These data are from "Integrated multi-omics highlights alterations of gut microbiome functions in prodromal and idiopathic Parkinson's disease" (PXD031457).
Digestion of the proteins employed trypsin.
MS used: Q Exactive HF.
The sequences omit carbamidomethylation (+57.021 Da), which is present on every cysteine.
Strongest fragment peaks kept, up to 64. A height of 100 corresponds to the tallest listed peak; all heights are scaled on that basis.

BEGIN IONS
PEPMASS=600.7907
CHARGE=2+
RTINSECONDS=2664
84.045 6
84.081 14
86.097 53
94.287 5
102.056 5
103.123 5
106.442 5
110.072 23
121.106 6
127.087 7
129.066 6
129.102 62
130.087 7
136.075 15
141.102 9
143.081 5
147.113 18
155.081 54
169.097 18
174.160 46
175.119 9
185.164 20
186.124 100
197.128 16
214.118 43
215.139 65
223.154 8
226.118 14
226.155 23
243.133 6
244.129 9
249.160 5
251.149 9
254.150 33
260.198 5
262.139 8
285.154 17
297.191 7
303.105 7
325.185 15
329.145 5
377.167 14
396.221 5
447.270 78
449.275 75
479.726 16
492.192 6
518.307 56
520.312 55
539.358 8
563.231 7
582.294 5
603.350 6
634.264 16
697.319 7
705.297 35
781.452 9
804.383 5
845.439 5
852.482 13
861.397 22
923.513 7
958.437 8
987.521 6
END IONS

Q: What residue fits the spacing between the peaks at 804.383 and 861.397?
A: The separation is 57.014, consistent with glycine (G) at residue mass 57.021.

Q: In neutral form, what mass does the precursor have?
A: Neutral mass: 1199.567 Da; formula: (m/z − 1.00728) × 2.

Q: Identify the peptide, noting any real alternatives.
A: ELPGVAAADDKD, 99%

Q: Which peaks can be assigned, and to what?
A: 215.139 a2, 86.097 immonium L/I, 214.118 internal AAA, 705.297 y7, 254.150 internal PGV, 861.397 y9, 634.264 y6, 479.726 y10++, 325.185 internal PGVA, 377.167 y3, 84.081 immonium K-NH3, 244.129 y2-H2O, 262.139 y2, 958.437 y10, 563.231 y5, 243.133 b2, 84.045 immonium E-H2O, 492.192 y4, 804.383 y8, 396.221 internal PGVAA, 329.145 internal AAAD, 102.056 a1

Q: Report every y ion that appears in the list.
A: y2, y3, y4, y5, y6, y7, y8, y9 and y10.

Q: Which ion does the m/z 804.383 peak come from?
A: m/z 804.383 is labelled y8, which refers to the last 8 residues (VAAADDKD), charge 1+.